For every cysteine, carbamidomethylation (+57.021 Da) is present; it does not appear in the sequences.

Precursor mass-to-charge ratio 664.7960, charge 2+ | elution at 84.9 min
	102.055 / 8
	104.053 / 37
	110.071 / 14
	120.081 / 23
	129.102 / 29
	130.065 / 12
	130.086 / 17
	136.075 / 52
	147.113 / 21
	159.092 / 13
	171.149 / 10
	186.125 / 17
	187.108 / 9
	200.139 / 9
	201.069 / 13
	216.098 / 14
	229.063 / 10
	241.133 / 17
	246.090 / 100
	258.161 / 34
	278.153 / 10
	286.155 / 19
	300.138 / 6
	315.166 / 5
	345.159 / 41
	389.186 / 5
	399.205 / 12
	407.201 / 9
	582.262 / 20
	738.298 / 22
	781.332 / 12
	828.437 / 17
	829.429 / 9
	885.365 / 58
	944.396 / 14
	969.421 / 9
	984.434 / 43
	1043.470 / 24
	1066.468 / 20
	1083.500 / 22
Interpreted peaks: [(147.113, "y1+ +K"), (278.153, "y2+ +M"), (738.298, "y6+"), (885.365, "y7+ +F"), (984.434, "y8+ +V"), (1083.500, "y9+ +V"), (246.090, "b2+ +MN"), (345.159, "b3+ +V"), (129.102, "y1-H2O+"), (130.086, "y1-NH3+"), (389.186, "y3-H2O+"), (1066.468, "y9-NH3+"), (229.063, "b2-NH3+"), (102.055, "Imm-E"), (104.053, "Imm-M"), (120.081, "Imm-F")]
Peptide matches:
1. MNVVFSEDEMK	99%
Elemental formula: C56H89N13O20S2 | Calculated monoisotopic mass: 1327.5788 Da | Precursor error: -1.0 ppm | Cleavages seen: 6 of 10 | Protein match: Carbamoyl-phosphate synthase [ammonia], mitochondrial (CPS1, P31327) | Residues: 1139-1149 | Taxon: Homo sapiens | Order not shown by the fragments: M1-N2, S6-E9

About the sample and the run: Sample species: Homo sapiens. Sample conditions: method: Q Exactive, LC-MS/MS. Frag. method: HCD.